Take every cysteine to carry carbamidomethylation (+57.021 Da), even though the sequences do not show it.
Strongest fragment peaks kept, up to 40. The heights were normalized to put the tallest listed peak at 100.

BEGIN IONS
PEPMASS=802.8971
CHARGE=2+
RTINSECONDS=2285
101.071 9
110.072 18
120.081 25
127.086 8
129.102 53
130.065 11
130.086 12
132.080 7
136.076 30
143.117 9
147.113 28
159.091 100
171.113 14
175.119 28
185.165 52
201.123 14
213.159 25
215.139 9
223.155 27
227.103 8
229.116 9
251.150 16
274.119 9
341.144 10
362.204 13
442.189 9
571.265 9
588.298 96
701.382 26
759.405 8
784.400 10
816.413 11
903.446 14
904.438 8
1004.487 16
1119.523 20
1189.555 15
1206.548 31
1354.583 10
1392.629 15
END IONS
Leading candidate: GLATAGGDEGGFAPNLR isolated at M+2 - toss-up, 40% or TAARGAEDFERHSR isolated at M+2 - long shot, 20% or anything else - toss-up, 40%
Observed mass: 1603.780 Da (M+2 peak)
Identified fragments (first sequence):
120.081	imm(F)
143.117	a_2
171.113	b_2
175.119	y_1
1189.555	y_12

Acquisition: Recorded for this sample: organism: Homo sapiens; material: dental calculus; extract: EDTA demineralization, FASP tryptic digest. Peptides were generated by digestion with trypsin. Instrument = Q Exactive HF.